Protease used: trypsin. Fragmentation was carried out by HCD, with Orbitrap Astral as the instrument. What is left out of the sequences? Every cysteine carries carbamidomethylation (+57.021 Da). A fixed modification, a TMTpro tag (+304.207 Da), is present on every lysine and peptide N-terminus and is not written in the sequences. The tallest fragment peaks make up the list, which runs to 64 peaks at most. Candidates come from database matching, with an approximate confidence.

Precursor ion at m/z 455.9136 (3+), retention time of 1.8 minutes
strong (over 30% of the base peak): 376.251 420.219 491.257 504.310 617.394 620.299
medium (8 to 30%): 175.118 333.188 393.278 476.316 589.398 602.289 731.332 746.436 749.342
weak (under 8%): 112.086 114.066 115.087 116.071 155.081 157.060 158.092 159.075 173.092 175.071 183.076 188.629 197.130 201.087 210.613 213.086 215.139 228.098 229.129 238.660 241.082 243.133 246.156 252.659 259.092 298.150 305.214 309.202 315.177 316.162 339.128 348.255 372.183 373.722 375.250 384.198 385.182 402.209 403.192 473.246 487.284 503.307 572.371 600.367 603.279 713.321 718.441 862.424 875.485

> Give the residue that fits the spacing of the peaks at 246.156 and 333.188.
Peak-to-peak difference 87.032; matches serine (S), residue mass 87.032.

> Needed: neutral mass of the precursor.
Evaluating 3 × (m/z − 1.00728) gives 1364.719 Da.

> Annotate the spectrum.
y1 +R = 175.12; y2 +A = 246.16; y3 +S = 333.19; y4 +S = 420.22; y4(2+) = 210.61; y5 +A = 491.26; y6 +E = 620.30; y7 +E = 749.34; y8 +L = 862.42; b1 +A = 376.25; b2 +Q = 504.31; b3 +L = 617.39; b4 +E = 746.44; b5 +E = 875.49; y1-NH3 = 158.09; y2-NH3 = 229.13; y3-H2O = 315.18; y3-NH3 = 316.16; y4-H2O = 402.21; y4-NH3 = 403.19; y5-H2O = 473.25; y6-H2O = 602.29; y7-H2O = 731.33; b2-NH3 = 487.28; b3-NH3 = 600.37; a1 = 348.26; a2 = 476.32; a3 = 589.40; a4 = 718.44; internal SS-H2O = 157.06; internal AS = 159.08; internal EA-CO = 173.09; internal SS = 175.07; internal EA-H2O = 183.08; internal EA = 201.09; internal LE-CO = 215.14; internal EE-H2O = 241.08; internal LE = 243.13; internal EE = 259.09; imm(R-NH3) = 112.09; intact tag = 305.21

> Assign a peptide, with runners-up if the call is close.
AQLEEASSAR
ID confidence: confident, 99%

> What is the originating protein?
Alpha-internexin (INA, Q16352), residues 152 to 161.

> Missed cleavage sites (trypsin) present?
No missed sites.